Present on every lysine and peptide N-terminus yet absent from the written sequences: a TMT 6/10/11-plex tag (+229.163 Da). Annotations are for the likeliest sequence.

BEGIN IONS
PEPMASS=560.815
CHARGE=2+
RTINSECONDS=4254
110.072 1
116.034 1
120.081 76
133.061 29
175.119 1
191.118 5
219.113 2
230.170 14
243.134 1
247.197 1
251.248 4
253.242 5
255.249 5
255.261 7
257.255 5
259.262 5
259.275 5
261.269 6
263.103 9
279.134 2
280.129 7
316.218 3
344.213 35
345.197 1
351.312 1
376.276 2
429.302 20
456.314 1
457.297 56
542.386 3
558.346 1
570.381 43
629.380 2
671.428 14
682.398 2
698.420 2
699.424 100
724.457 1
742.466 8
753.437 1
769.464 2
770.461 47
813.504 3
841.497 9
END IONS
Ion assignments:
133.061 → y1
280.129 → y2
344.213 → b1
457.297 → b2
570.381 → b3
699.424 → b4
770.461 → b5
841.497 → b6
116.034 → y1-NH3
263.103 → y2-NH3
682.398 → b4-NH3
753.437 → b5-NH3
316.218 → a1
429.302 → a2
542.386 → a3
671.428 → a4
742.466 → a5
813.504 → a6
191.118 → int(AF-CO)
219.113 → int(AF)
243.134 → int(LE)
120.081 → immonium F
230.170 → cleaved tag
Assignment: NILEAAFN, probability 99%
Calculated monoisotopic mass: 1119.6127 Da | Explained intensity: 89% | Cleavages seen: 7 of 7 | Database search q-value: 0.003 | Measured neutral mass: 1119.615 Da

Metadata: The sample is from Lathyrus oleraceus subsp. oleraceus. Sample conditions: material: seed protein isolate. Proteins were subjected to digestion with trypsin. Spectra were acquired on Q Exactive.